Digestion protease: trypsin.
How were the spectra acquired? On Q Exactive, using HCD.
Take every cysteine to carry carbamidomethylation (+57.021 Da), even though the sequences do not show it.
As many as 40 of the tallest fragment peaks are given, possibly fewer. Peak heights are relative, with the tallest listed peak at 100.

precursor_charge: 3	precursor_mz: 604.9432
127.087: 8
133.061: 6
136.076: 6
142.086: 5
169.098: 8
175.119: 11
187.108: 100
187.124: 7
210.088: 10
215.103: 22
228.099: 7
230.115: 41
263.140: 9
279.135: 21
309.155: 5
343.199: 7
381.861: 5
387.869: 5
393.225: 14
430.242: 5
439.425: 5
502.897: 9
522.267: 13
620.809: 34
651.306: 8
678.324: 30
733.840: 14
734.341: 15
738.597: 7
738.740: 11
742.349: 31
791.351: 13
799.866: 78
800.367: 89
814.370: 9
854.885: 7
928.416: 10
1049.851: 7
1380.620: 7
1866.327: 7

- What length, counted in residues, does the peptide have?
  Length: 15 residues.

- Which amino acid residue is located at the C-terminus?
  R, arginine.

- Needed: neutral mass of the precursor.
  In daltons, 1811.808, from (m/z − 1.00728) × 3.

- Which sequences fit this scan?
  DVDQDGRVNYEEFAR
Estimated confidence: 0.99
Next best: none

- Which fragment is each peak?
  136.08 imm Y | 175.12 y1 | 187.11 a2 | 215.10 b2 | 393.23 y3 | 522.27 y4 | 620.81 y10++ | 651.31 y5 | 678.32 y11++ | 733.84 y12-NH3++ | 734.34 y12-NH3++ isotope | 742.35 y12++ | 791.35 y13-NH3++ | 799.87 y13++ | 800.37 y13++ isotope | 814.37 y6 | 928.42 y7